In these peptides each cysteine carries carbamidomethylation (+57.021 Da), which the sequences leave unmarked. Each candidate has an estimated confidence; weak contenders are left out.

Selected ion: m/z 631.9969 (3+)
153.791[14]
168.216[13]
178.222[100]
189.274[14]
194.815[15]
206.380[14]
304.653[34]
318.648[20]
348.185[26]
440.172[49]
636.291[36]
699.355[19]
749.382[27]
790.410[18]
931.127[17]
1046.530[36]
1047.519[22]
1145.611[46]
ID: HAACPVLVGNK[+114.0429]WVSNK
Assignment confidence: probable
Alternative assignments: HAACPVLVGNKWVSNK[+114.0429] - outside chance
Positional isomers that this scan does not fully resolve.
Modifications: a diglycine remnant of ubiquitin on K11 | Elemental formula: C83H132N26O23S | Monoisotopic mass: 1892.9679 Da | Matched intensity: 46% | Cleavages seen: 5 of 15 | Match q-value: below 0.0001 | Taxon: Homo sapiens | Precursor neutral mass: 1892.969 Da
Fragment annotation under the best match: 440.172 is b4, 1145.611 is y9, 1046.530 is y8, 636.291 is b6, 749.382 is b7, 348.185 is y3, 318.648 is b6(2+)

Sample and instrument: Species: Homo sapiens. The protease used was trypsin. Instrument: Orbitrap Fusion Lumos (fragmentation by HCD).